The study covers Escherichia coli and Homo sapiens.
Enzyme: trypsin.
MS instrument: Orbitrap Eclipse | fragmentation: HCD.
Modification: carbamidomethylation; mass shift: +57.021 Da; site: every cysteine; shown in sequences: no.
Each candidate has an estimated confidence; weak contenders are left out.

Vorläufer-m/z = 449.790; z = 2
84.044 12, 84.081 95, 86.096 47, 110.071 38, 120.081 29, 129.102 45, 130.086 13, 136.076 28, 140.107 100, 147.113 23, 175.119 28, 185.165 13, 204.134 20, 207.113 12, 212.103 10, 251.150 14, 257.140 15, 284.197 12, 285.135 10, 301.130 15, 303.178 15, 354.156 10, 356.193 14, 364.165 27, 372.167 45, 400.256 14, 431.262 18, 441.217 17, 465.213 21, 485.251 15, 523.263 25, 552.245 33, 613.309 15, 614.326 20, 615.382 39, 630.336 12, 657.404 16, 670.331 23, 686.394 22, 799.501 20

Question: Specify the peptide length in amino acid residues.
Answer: Its length is 7 residues.

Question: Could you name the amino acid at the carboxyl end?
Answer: Lysine, symbol K.

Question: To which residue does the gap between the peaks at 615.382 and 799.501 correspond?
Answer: The gap is 184.119, which matches lysine (K) with propionylation, residue mass 184.121.

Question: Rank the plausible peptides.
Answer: VK(+56.03)K(+56.03)GNLK
Confidence: very likely

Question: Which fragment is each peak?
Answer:
147.113  y1
431.262  y4
615.382  y5
799.501  y6
400.256  y6²⁺
284.197  b2
129.102  y1-H2O
130.086  y1-NH3
84.081  immonium K-NH3
86.096  immonium L/I

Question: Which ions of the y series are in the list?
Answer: y1, y4, y5 and y6.